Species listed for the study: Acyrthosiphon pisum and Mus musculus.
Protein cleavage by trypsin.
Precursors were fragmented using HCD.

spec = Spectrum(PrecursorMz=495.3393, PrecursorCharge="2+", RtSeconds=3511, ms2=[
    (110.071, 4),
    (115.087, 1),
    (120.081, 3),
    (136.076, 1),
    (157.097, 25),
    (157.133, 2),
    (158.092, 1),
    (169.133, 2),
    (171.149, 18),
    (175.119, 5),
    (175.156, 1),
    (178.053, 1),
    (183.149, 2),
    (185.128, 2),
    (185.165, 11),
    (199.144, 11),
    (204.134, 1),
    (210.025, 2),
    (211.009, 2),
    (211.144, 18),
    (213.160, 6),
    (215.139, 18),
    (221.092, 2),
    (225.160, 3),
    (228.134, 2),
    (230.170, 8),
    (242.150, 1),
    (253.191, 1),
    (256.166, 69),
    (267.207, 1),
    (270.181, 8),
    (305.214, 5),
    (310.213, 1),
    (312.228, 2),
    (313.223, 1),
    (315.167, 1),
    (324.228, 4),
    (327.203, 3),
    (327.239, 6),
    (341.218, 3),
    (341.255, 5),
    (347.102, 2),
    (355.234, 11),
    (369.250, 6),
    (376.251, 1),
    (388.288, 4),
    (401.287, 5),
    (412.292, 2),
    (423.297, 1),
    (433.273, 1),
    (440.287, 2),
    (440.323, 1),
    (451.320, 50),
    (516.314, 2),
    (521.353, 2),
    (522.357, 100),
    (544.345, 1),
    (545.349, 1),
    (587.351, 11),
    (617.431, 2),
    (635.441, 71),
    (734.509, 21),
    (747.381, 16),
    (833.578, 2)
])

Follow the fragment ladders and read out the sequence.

The precursor m/z of 495.3393 at charge 2+ translates to a neutral mass of 988.664 Da.

Start at 19.018 (water plus a proton) and follow the y series from the C-terminus:
y1 451.320: +432.302 = K(+304.21)
y2 522.357: +71.037 = A
y3 635.441: +113.084 = L/I
y4 734.509: +99.068 = V
y5 833.578: +99.069 = V
Delta (MH+ - last y): 156.09 = perhaps R, or G + V (order unknown)

b series, read from the N-terminus, beginning at a proton (1.007):
b? 157.097: +156.090 = perhaps R, or G + V (order unknown)
b? 256.166: +99.069 = V
b? 355.234: +99.068 = V
Interval from the last b ion to the full peptide (MH+ less H2O): 616.43 = a stretch of undetermined residues

These steps get as far as <gap 156.090>VVLAK[TMTpro], leaving the gaps open. L is written for L/I.

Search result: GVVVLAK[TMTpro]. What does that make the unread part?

The gap of 156.090 is GV, calculated 156.090.
Whole peptide: calculated 988.661 Da, measured 988.664.

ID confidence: confident
Assignments: 157.097 b2, 157.133 int(LA-CO), 171.149 int(VV-CO), 185.128 int(LA), 185.165 int(VL-CO), 199.144 int(VV), 213.160 int(VL), 256.166 b3, 305.214 intact tag, 312.228 int(VVL), 327.239 a4, 355.234 b4, 451.320 y1, 522.357 y2, 617.431 y3-H2O, 635.441 y3, 734.509 y4, 833.578 y5